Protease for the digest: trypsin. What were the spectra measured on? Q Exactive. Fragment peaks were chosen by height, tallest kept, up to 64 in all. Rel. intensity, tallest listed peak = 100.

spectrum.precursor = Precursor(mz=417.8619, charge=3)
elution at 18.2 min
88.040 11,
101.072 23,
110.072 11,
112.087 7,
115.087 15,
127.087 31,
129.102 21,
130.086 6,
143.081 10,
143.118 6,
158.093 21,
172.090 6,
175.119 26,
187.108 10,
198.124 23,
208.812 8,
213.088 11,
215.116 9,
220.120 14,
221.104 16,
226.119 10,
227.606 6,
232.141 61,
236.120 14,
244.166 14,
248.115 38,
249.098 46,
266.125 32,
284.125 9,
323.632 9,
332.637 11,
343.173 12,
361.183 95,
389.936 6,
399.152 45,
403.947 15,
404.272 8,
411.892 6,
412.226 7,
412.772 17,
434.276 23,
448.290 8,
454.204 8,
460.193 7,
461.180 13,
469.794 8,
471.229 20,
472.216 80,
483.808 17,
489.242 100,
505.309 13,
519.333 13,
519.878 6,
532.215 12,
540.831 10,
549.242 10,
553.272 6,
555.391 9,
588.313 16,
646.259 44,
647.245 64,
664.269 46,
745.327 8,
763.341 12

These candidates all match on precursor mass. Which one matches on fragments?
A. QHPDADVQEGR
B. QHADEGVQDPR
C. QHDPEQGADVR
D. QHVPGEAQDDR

A.

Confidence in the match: 0.99
Fragment assignments: {"88.040": "Imm-D", "101.072": "a1", "110.072": "Imm-H", "112.087": "Imm-R-NH3", "158.093": "y1-NH3", "172.090": "y3-H2O++", "175.119": "y1", "213.088": "internal PD", "215.116": "y2-NH3", "232.141": "y2", "236.120": "y4-H2O++", "248.115": "b2-H2O", "249.098": "b2-NH3", "266.125": "b2", "284.125": "internal PDA", "323.632": "b6-H2O++", "332.637": "b6++", "343.173": "y3-H2O", "361.183": "y3", "399.152": "internal PDAD", "460.193": "b4-H2O", "461.180": "b4-NH3", "471.229": "y4-H2O", "472.216": "y4-NH3", "489.242": "y4", "532.215": "b5-NH3", "549.242": "b5", "588.313": "y5", "646.259": "b6-H2O", "647.245": "b6-NH3", "664.269": "b6", "745.327": "b7-H2O", "763.341": "b7"}